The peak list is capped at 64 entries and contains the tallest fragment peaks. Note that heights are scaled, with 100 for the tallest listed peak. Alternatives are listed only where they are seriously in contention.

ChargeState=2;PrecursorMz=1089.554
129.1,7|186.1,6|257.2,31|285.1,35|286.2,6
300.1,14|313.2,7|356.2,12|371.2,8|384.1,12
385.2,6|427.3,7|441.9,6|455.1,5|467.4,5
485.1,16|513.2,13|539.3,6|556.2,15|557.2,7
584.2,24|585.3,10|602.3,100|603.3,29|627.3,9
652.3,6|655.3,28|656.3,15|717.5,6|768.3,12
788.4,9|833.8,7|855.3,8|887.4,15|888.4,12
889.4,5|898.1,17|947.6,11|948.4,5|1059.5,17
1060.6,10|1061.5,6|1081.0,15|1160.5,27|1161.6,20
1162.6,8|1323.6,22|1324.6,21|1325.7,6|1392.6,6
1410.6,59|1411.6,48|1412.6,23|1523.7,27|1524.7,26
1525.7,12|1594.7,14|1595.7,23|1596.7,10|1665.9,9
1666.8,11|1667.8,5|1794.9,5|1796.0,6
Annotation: b3 186.1, b4 285.1, a5 356.2, b5 384.1, a6 485.1, b6 513.2, a7 556.2, b7 584.2, y5 602.3, y5 13C 603.3, a8 627.3, b8 655.3, b8 13C 656.3, y6 717.5, b9 768.3, y7 788.4, b10 855.3, y8 887.4, y17^2 898.1, y18^2 947.6, y10 1059.5, y10 13C 1060.6, y11 1160.5, y11 13C 1161.6, y12 1323.6, y12 13C 1324.6, y13-18 1392.6, y13 1410.6, y13 13C 1411.6, y14 1523.7, y14 13C 1524.7, y15 1594.7, y16 1665.9, y16 13C 1666.8, y17 1794.9, y17 13C 1796.0
Proposed peptide: AGGVVEAAISYTGDVADPTRTK, very strong, 99%
PTMs: none | Intensity explained: 73% | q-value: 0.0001 | Measured neutral mass: 2177.093 Da

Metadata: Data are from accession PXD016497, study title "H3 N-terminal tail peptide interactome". Source species: Xenopus laevis. The digestion used trypsin. The fragmentation method was HCD, and the measurements were made on Orbitrap Fusion. Fragments were measured at unit resolution, so match them within 0.5 m/z.